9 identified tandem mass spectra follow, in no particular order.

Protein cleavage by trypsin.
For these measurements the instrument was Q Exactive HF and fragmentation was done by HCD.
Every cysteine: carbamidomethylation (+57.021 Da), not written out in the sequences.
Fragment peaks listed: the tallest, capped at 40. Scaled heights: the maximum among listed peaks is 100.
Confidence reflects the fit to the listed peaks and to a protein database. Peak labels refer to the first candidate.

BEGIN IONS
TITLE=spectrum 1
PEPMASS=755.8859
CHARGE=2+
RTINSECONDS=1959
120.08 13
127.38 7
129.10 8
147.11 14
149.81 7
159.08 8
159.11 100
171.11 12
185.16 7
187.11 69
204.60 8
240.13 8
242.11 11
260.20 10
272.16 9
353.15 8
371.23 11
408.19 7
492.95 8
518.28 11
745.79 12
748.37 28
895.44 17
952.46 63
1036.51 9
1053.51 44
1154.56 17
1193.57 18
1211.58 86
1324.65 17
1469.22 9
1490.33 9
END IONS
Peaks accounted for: y1+ +K = 147.11, y2+ +L = 260.20, y4+ +EE = 518.28, y6+ +TE = 748.37, y7+ +F = 895.44, y8+ +G = 952.46, y9+ +T = 1053.51, y10+ +T = 1154.56, y11+ +G = 1211.58, y12+ +I = 1324.65, b2+ +SV = 187.11, y1-H2O+ = 129.10, y3-H2O+ = 371.23, y11-H2O+ = 1193.57, a2+ = 159.11, internal GT = 159.08, internal IG = 171.11, internal IGT = 272.16, imm F = 120.08
First choice: SVIGTTGFTEEELK - 99%
Matched intensity: 84% | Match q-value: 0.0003 | Stretches of unproven order: S1-V2, T9-E10

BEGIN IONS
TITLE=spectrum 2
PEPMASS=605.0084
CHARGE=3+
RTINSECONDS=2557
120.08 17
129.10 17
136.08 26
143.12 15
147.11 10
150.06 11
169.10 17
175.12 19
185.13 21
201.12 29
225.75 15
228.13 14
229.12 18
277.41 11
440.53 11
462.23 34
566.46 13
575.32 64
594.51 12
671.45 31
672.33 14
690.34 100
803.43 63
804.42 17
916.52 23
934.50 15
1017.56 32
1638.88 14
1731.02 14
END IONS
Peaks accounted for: y1+ +R = 175.12, y4+ +SAE = 462.23, y5+ +L = 575.32, y6+ +D = 690.34, y7+ +I = 803.43, y8+ +I = 916.52, y9+ +T = 1017.56, b2+ +IA = 185.13, b17+ = 1638.88, y6-H2O+ = 672.33, internal VT = 201.12, internal ID = 229.12
First choice: IAVGLGADVTIIDLSAER - 90%
Matched intensity: 62% | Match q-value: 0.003 | Stretches of unproven order: I1-A2, V3-V9, S15-E17

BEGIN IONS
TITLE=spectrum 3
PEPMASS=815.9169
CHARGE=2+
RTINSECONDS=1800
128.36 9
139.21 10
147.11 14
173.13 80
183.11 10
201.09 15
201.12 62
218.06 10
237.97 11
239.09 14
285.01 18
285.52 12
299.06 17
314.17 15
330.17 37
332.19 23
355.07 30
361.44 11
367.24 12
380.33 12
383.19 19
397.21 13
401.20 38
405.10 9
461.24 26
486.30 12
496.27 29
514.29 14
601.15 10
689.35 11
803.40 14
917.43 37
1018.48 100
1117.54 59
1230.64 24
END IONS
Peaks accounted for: y1+ +K = 147.11, y3+ +NA = 332.19, y4+ +E = 461.24, y6+ +DL = 689.35, y7+ +N = 803.40, y8+ +N = 917.43, y9+ +T = 1018.48, y10+ +V = 1117.54, y11+ +L = 1230.64, b2+ +TV = 201.12, b3+ +E = 330.17, b4+ +A = 401.20, b5+ +L = 514.29, b2-H2O+ = 183.11, b4-H2O+ = 383.19, b5-H2O+ = 496.27, a2+ = 173.13, internal EA = 201.09, internal EAL = 314.17
First choice: TVEALVTNNDLENAK - 99%
Matched intensity: 75% | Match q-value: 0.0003 | Stretches of unproven order: T1-V2, D10-L11, N13-A14

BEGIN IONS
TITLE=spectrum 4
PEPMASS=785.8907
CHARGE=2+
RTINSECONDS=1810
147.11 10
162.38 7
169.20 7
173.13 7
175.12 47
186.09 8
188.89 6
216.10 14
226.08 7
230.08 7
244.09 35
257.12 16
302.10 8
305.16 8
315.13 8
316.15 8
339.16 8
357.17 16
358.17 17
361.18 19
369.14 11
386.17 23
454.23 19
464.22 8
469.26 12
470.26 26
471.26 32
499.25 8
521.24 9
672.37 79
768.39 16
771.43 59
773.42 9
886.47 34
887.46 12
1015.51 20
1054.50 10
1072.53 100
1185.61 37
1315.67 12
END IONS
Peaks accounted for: y1+ +R = 175.12, y3+ +AD = 361.18, y6+ +PTI = 672.37, y7+ +V = 771.43, y8+ +D = 886.47, y9+ +E = 1015.51, y10+ +G = 1072.53, y11+ +L = 1185.61, b3+ +AAN = 257.12, b4+ +E = 386.17, b5+ +L = 499.25, b4-NH3+ = 369.14, a4+ = 358.17, internal AN = 186.09, internal NE-CO = 216.10, internal NE-H2O = 226.08, internal NE = 244.09, internal GED = 302.10, internal ANE = 315.13, internal NEL-H2O = 339.16, internal NEL = 357.17
First choice: AANELGEDVPTIADR - 99%
Matched intensity: 72% | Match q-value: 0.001 | Stretches of unproven order: A1-N3, P10-I12, A13-D14

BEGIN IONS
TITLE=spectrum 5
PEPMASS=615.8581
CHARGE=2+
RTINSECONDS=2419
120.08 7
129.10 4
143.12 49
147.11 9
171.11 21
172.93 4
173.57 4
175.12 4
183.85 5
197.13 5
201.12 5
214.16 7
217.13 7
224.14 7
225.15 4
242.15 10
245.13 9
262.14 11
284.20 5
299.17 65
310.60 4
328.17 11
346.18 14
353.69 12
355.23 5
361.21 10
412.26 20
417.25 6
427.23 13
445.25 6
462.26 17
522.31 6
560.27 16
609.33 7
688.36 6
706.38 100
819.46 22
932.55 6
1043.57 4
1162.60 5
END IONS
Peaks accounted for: y1+ +K = 147.11, y2+ +D = 262.14, y3+ +V = 361.21, y4+ +T = 462.26, y5+ +F = 609.33, y6+ +P = 706.38, y6++ = 353.69, y7+ +I = 819.46, y8+ +L = 932.55, b2+ +GI = 171.11, b3+ +Q = 299.17, b4+ +L = 412.26, y1-H2O+ = 129.10, y6-H2O+ = 688.36, y9-NH3+ = 1043.57, a2+ = 143.12, internal TV = 201.12, internal IQ-CO = 214.16, internal PF-CO = 217.13, internal IQ = 242.15, internal PF = 245.13, internal PFT-H2O = 328.17, internal PFT = 346.18, internal IQL = 355.23, internal PFTV = 445.25, internal PFTVD = 560.27, imm F = 120.08
First choice: GIQLIPFTVDK - 99%
Matched intensity: 86% | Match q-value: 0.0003 | Stretches of unproven order: G1-I2

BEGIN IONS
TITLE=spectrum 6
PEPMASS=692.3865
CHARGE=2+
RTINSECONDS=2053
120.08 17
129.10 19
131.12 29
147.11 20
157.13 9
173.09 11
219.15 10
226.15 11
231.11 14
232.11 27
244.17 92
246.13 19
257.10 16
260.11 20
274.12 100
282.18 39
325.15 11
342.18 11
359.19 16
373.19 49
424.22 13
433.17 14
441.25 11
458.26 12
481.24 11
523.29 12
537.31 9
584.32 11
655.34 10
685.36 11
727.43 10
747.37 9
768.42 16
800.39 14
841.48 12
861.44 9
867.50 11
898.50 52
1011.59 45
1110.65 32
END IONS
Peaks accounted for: y1+ +K = 147.11, y2+ +P = 244.17, y3+ +D = 359.19, y4+ +V = 458.26, y7+ +GLV = 727.43, y8+ +N = 841.48, y9+ +G = 898.50, y10+ +I = 1011.59, y11+ +V = 1110.65, b2+ +IC = 274.12, b3+ +V = 373.19, y1-H2O+ = 129.10, y2-H2O+ = 226.15, a2+ = 246.13, internal CV-CO = 232.11, internal CV = 260.11, internal IGNG = 342.18
First choice: ICVIGNGLVVDPK - 99%
Matched intensity: 63% | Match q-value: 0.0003 | Stretches of unproven order: I1-C2, G7-V9

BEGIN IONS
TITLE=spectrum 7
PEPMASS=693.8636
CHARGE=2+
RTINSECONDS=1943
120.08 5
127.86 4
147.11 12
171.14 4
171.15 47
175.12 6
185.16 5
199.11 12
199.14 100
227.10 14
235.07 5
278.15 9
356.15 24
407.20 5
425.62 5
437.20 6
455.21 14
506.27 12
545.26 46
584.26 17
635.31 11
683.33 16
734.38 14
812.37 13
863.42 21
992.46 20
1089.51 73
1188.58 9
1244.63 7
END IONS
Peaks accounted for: y1+ +K = 147.11, y2+ +M = 278.15, y3+ +E = 407.20, y4+ +V = 506.27, y5+ +E = 635.31, y6+ +V = 734.38, y7+ +E = 863.42, y8+ +E = 992.46, y9+ +P = 1089.51, y9++ = 545.26, y10+ +V = 1188.58, b2+ +VV = 199.14, a2+ = 171.15, internal PE-CO = 199.11, internal PE = 227.10, internal PEE = 356.15, internal VPEE = 455.21, internal PEEVE = 584.26, internal PEEVEV = 683.33
First choice: VVVPEEVEVEMK - 99%
Matched intensity: 89% | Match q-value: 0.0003 | Stretches of unproven order: none

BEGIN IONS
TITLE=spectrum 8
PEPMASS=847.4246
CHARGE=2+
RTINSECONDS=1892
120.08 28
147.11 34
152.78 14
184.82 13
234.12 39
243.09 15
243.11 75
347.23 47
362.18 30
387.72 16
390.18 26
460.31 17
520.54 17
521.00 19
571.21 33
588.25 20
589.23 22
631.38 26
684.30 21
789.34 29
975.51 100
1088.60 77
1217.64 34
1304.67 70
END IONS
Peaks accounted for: y1+ +K = 147.11, y3+ +SL = 347.23, y4+ +I = 460.31, y6+ +GN = 631.38, y9+ +ESQ = 975.51, y10+ +I = 1088.60, y11+ +E = 1217.64, y12+ +S = 1304.67, b3+ +AGN = 243.11, b4+ +F = 390.18, b6-H2O+ = 588.25, b6-NH3+ = 589.23, a4+ = 362.18, imm F = 120.08
First choice: AGNFSEIESQGNISLK - 99%
Matched intensity: 74% | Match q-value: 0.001 | Stretches of unproven order: A1-N3, E8-Q10, G11-N12, S14-L15

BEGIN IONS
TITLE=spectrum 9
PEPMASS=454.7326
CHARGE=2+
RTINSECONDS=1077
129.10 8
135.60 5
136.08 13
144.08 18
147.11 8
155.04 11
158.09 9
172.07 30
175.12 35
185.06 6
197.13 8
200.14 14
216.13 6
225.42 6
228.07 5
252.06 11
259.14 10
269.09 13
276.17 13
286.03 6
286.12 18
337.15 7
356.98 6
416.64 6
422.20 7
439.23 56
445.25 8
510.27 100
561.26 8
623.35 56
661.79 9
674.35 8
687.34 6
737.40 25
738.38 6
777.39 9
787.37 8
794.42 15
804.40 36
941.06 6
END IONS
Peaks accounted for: y1+ +R = 175.12, y2+ +T = 276.17, y3+ +Y = 439.23, y4+ +A = 510.27, y5+ +I = 623.35, y6+ +N = 737.40, y7+ +G = 794.42, b2+ +NG = 172.07, b3+ +N = 286.12, y1-NH3+ = 158.09, y2-NH3+ = 259.14, y3-NH3+ = 422.20, y7-NH3+ = 777.39, b2-NH3+ = 155.04, b3-NH3+ = 269.09, a2+ = 144.08, imm Y = 136.08
First choice: NGNIAYTR - 99%
Matched intensity: 69% | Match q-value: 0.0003 | Stretches of unproven order: none